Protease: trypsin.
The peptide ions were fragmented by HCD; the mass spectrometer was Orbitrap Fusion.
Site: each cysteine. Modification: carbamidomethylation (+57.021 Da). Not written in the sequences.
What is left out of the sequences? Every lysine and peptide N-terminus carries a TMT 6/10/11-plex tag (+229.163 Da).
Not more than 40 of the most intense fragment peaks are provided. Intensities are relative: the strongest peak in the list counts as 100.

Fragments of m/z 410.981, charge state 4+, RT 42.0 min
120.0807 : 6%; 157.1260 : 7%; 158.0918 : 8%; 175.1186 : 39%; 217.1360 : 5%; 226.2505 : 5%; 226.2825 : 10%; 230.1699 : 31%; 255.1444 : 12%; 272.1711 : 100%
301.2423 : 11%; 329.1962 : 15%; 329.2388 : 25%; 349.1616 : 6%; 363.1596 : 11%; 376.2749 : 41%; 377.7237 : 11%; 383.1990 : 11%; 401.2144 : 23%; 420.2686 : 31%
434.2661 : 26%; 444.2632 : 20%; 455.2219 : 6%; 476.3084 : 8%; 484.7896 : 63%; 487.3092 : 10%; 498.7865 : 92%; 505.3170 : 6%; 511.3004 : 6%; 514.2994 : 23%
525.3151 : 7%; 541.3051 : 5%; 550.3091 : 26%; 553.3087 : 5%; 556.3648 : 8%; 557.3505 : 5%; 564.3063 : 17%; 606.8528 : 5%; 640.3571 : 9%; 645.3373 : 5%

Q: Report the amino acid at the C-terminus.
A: R = arginine.

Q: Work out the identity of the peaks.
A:
y1	175.1186
y2	272.1711
y3	401.2144
y4	514.2994
y5	645.3373
b1	329.2388
b2	444.2632
b4++	329.1962
b5++	377.7237
b6++	434.2661
b7++	498.7865
b8++	564.3063
y1-NH3	158.0918
y2-NH3	255.1444
y3-H2O	383.1990
b4-NH3	640.3571
a1	301.2423
whole tag	230.1699

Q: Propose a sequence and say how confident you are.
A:
  VN(deam)GRPLEMIEPR, confident, 99%

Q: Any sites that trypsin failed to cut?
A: Missed cleavages: none.

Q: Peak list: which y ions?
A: y1, y2, y3, y4 and y5.

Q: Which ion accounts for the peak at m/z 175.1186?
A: The ion at m/z 175.1186 is y1, corresponding to the last residue (R), charge 1+.

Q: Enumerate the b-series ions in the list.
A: b1, b2, b4, b5, b6, b7 and b8.